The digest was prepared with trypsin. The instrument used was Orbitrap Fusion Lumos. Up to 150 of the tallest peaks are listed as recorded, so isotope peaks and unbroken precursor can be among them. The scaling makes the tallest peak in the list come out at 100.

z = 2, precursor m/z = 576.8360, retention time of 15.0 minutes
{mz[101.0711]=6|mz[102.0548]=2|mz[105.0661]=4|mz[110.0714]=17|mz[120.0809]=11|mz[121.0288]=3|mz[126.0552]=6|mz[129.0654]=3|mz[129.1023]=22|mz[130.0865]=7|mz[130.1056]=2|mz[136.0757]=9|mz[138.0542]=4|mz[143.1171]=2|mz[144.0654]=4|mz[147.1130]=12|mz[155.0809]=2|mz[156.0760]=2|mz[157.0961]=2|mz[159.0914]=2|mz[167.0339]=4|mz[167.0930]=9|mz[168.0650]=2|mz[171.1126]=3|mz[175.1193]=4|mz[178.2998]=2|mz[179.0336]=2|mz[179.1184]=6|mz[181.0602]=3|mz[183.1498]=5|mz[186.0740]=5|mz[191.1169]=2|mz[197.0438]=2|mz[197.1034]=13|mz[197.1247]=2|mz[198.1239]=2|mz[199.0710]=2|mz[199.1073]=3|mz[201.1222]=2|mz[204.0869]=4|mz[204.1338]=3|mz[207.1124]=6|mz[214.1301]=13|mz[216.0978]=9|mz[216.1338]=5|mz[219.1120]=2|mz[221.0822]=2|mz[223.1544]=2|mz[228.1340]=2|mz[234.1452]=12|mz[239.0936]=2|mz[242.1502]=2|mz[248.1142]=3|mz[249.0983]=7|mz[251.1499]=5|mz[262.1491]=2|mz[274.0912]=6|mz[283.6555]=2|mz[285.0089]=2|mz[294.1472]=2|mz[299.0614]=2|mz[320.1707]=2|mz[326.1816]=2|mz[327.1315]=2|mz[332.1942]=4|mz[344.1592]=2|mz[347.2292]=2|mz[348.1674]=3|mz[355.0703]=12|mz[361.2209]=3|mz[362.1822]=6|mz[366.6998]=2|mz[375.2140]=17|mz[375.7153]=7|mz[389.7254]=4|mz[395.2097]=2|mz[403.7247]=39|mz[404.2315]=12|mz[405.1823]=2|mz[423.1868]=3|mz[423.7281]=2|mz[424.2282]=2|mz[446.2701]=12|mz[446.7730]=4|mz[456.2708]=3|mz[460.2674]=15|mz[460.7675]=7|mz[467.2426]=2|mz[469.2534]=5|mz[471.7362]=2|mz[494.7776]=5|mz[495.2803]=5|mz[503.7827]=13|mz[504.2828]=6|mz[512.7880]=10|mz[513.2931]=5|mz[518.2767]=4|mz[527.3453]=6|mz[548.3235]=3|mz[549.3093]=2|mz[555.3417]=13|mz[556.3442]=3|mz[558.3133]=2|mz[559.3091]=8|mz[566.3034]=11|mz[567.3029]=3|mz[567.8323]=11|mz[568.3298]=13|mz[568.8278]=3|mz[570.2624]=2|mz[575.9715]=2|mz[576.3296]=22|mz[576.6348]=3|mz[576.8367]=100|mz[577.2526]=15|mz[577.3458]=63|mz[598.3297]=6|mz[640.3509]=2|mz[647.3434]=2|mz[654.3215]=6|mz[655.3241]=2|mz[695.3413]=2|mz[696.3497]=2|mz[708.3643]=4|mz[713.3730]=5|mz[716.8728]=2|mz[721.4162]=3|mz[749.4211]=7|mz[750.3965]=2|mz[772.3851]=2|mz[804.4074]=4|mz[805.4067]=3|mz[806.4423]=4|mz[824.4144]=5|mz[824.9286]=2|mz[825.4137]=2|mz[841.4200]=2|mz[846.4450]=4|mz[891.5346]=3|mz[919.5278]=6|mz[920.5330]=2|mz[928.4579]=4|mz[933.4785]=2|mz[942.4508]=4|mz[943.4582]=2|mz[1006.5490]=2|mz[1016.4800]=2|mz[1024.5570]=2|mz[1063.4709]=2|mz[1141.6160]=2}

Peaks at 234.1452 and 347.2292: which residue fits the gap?
Peak-to-peak difference 113.0840; matches leucine or isoleucine (L/I), residue mass 113.0841.

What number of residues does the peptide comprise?
Residues: 9.

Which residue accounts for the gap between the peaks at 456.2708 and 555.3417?
gap=99.0709; residue=valine (V); residue mass=99.0684

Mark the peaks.
p 2+ = 576.8367 | b6 2+ = 403.7247 | y1-H2O = 129.1023 | b5 2+ = 375.2140 | immonium H = 110.0714 | b7 2+ = 460.2674 | b8 2+ = 503.7827 | p-H2O 2+ iso1 = 568.3298 | b4 = 555.3417 | y1 = 147.1130 | y2 = 234.1452 | p-H2O 2+ = 567.8323 | b5 = 749.4211 | y1-NH3 = 130.0865 | b7 2+ iso1 = 460.7675 | b5 2+ iso1 = 375.7153 | y5 = 598.3297 | b8 2+ iso1 = 504.2828 | a4 = 527.3453 | b7 = 919.5278 | y2-H2O = 216.1338 | b8-H2O 2+ = 494.7776 | b8-H2O 2+ iso1 = 495.2803 | b6 = 806.4423 | p-H2O 2+ iso2 = 568.8278 | a7 = 891.5346 | b3 = 456.2708 | b4 iso1 = 556.3442 | b6-NH3 2+ = 395.2097 | immonium W = 159.0914 | y3 = 347.2292 | b7 iso1 = 920.5330 | b5-NH3 2+ = 366.6998 | y1-H2O iso1 = 130.1056

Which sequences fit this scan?
  RLWVH[Carbamidomethyl]GLSK, 90%

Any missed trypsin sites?
Cleavage was missed after R1, for a total of 1.

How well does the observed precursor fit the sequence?
Theoretical m/z = 576.8355, thus error = +0.9 ppm.

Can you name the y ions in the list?
y1, y2, y3 and y5.